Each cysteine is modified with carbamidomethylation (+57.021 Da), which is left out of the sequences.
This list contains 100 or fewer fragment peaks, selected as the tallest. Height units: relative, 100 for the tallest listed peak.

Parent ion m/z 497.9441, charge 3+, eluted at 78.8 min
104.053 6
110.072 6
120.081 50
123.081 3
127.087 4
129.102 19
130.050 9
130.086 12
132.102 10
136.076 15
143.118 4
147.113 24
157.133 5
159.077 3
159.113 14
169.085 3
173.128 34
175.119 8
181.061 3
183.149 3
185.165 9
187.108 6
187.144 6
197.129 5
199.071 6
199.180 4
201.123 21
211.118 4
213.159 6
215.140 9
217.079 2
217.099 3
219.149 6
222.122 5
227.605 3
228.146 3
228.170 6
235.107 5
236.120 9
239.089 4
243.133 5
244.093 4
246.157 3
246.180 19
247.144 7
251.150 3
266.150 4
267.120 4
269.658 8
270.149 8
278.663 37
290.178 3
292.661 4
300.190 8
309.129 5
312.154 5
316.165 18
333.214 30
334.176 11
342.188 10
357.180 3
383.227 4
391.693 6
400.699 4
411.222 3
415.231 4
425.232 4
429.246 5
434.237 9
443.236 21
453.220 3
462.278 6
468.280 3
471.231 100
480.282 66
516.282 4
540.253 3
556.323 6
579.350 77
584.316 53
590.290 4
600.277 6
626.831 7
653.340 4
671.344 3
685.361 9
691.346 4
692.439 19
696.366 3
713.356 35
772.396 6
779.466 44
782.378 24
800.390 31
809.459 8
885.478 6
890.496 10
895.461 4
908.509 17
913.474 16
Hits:
1. ARNELESLVFSVK | secure
Elemental formula: C66H110N18O21 | Calculated mass: 1490.8093 Da | Error: +0.8 ppm | Protein: Cytosolic heat shock protein 70 (GL50803_0088765, A8BCR6) | Protein positions: 547-559 | Precursor neutral mass: 1490.810 Da | Order taken from the database: A1-R2
Assignments:
  120.081 imm(F)
  129.102 y1-H2O
  130.086 y1-NH3
  147.113 y1
  159.113 int(SV-CO)
  173.128 int(SL-CO)
  185.165 int(LV-CO)
  187.108 int(SV)
  201.123 int(SL)
  211.118 b2-NH3
  213.159 int(LV)
  215.140 int(EL-CO)
  217.099 int(FS-H2O)
  219.149 int(VF-CO)
  227.605 b4-NH3 2+
  228.146 b2
  228.170 y2-H2O
  235.107 int(FS)
  236.120 b4 2+
  243.133 int(EL)
  244.093 int(NE)
  246.180 y2
  247.144 int(VF)
  290.178 y5 2+
  292.661 b5 2+
  300.190 int(SLV)
  316.165 int(VFS-H2O)
  333.214 y3
  334.176 int(VFS)
  342.188 b3
  357.180 b6 2+
  391.693 b7-H2O 2+
  400.699 b7 2+
  443.236 a4
  453.220 b4-H2O
  471.231 b4
  480.282 y4
  556.323 a5
  579.350 y5
  584.316 b5
  685.361 a6
  692.439 y6
  713.356 b6
  772.396 a7
  779.466 y7
  782.378 b7-H2O
  800.390 b7
  885.478 a8
  890.496 y8-H2O
  895.461 b8-H2O
  908.509 y8
  913.474 b8

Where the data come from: The sample comes from Giardia lamblia ATCC 50803. Conditions of this sample: material: trophozoite cells; medium: TYI-S-33; strain: WB-C6; genotype: parental, metronidazole sensitive. Digestion was done with trypsin. The fragmentation method was HCD, and the measurements were made on Q Exactive Plus.